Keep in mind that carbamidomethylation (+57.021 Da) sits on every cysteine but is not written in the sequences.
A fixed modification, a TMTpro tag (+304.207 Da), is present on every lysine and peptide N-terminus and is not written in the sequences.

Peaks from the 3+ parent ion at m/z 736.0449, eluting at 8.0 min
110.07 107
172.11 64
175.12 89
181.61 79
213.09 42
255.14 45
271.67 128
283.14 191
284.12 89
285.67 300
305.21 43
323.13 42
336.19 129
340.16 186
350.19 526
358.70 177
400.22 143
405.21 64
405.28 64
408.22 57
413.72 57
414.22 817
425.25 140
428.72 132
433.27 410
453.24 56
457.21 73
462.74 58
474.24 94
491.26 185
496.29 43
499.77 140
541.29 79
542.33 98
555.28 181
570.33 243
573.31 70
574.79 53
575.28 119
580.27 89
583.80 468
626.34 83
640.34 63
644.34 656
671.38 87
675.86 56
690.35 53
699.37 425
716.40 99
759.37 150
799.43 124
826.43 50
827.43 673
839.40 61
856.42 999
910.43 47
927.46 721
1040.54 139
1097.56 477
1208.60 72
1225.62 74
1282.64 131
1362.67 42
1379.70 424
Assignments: 110.07: immonium H, 175.12: y1, 213.09: int PD, 283.14: int QPG, 284.12: int APD, 285.67: b2(2+), 305.21: tag ion, 340.16: int PGQG, 350.19: b3(2+), 405.21: b4-H2O(2+), 405.28: a1, 414.22: b4(2+), 428.72: y8(2+), 433.27: b1, 453.24: int PGQGI, 457.21: y4-NH3, 462.74: b5(2+), 474.24: y4, 491.26: b6(2+), 542.33: a2, 555.28: b7(2+), 570.33: b2, 573.31: y5, 574.79: b8-H2O(2+), 575.28: b8-NH3(2+), 583.80: b8(2+), 640.34: b9(2+), 644.34: y6, 671.38: a3, 675.86: b10(2+), 690.35: y14(2+), 699.37: b3, 759.37: y7, 799.43: a4, 827.43: b4, 839.40: y8-NH3, 856.42: y8, 910.43: y9-NH3, 927.46: y9, 1040.54: y10, 1097.56: y11, 1208.60: y12-NH3, 1225.62: y12, 1282.64: y13, 1362.67: y14-NH3, 1379.70: y14
Peptide candidates:
* QHEQPGQGIAPDAVNGQR 0.99
Formula: C86[13C]7H149N29[15N]2O31
Precursor mass error: -3.7 ppm
Explained intensity: 86%
Backbone bonds with an ion: 15 of 17
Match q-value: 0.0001

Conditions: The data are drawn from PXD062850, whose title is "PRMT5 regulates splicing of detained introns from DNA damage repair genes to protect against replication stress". Taxonomy: Homo sapiens. Sample conditions: material: Merkel cell carcinoma cells. The protease used was trypsin. For these measurements the instrument was Orbitrap Eclipse and fragmentation was done by HCD.